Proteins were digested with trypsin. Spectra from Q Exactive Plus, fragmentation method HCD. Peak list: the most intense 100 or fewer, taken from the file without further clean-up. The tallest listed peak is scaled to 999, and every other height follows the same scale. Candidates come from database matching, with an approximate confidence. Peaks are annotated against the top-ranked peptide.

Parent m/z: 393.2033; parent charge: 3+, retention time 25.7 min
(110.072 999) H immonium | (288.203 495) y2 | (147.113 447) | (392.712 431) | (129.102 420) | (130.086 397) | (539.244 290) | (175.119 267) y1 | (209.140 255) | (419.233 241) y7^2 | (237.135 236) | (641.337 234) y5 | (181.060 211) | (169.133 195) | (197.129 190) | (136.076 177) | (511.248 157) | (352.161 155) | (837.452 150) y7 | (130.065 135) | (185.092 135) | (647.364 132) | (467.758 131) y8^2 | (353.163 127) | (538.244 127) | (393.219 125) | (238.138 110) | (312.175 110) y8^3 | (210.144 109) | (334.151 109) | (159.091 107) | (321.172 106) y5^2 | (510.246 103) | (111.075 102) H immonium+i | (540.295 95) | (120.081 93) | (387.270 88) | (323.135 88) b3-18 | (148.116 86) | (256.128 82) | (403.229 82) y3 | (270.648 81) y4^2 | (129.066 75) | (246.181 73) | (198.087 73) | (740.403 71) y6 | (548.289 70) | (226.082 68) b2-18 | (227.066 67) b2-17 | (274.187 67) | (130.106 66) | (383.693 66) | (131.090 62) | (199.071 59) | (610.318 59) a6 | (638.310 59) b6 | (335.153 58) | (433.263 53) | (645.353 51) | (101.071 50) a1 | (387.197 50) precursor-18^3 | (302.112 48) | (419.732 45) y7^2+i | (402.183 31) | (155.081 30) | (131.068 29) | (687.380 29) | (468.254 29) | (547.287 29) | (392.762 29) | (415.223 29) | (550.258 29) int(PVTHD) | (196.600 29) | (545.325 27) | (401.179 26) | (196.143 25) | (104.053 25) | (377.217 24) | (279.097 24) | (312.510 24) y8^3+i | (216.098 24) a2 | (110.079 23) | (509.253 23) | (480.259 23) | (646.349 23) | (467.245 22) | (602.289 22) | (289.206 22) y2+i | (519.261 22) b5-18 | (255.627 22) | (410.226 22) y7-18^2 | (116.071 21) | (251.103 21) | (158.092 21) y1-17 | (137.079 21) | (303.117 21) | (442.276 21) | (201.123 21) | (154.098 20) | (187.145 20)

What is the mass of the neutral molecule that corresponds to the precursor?
Multiplying (m/z − 1.00728) by 3 gives a neutral mass of 1176.588 Da.

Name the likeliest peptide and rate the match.
QDPPVTHDLR
Probability: 99%
Alternative assignments: none in contention